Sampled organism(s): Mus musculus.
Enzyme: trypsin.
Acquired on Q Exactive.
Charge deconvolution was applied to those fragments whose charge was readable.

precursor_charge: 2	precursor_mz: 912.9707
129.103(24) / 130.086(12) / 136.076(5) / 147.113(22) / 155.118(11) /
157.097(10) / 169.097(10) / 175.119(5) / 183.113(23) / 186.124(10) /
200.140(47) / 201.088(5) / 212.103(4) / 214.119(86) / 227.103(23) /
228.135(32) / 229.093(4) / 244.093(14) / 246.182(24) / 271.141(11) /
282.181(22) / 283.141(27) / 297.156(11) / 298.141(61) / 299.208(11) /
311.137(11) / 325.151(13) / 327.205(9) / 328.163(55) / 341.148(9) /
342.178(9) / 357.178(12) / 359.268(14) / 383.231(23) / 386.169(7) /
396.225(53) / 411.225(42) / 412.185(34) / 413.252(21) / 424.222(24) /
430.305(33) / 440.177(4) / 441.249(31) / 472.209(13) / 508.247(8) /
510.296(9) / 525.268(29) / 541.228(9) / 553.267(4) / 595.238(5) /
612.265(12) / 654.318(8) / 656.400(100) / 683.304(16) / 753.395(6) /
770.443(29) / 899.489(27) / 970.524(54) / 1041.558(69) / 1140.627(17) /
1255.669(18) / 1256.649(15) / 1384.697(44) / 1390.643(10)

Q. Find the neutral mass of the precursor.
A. First m/z − 1.00728, then × 2: 1823.927 Da.

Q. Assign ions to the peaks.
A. 147.113 -> y1, 246.182 -> y2, 359.268 -> y3, 430.305 -> y4, 656.400 -> y6, 770.443 -> y7, 899.489 -> y8, 970.524 -> y9, 1041.558 -> y10, 1140.627 -> y11, 1255.669 -> y12, 1384.697 -> y13, 214.119 -> b3, 328.163 -> b4, 441.249 -> b5, 129.103 -> y1-H2O, 130.086 -> y1-NH3, 311.137 -> b4-NH3, 424.222 -> b5-NH3, 553.267 -> b6-NH3, 186.124 -> a3, 413.252 -> a5, 157.097 -> int(GV), 200.140 -> int(NI-CO), 201.088 -> int(AE), 212.103 -> int(NP), 227.103 -> int(PE), 228.135 -> int(NI), 244.093 -> int(EN), 271.141 -> int(GVN), 298.141 -> int(PEA), 327.205 -> int(VNI), 341.148 -> int(ENP), 357.178 -> int(NIE), 386.169 -> int(AAEN), 411.225 -> int(PEAI), 412.185 -> int(AENP), 472.209 -> int(NIED), 510.296 -> int(PEAIV)

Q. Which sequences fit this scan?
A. GGVNIEDVAAENPEAIVK (99%)

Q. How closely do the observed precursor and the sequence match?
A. The m/z should be 912.9705 in theory, so the error is +0.2 ppm.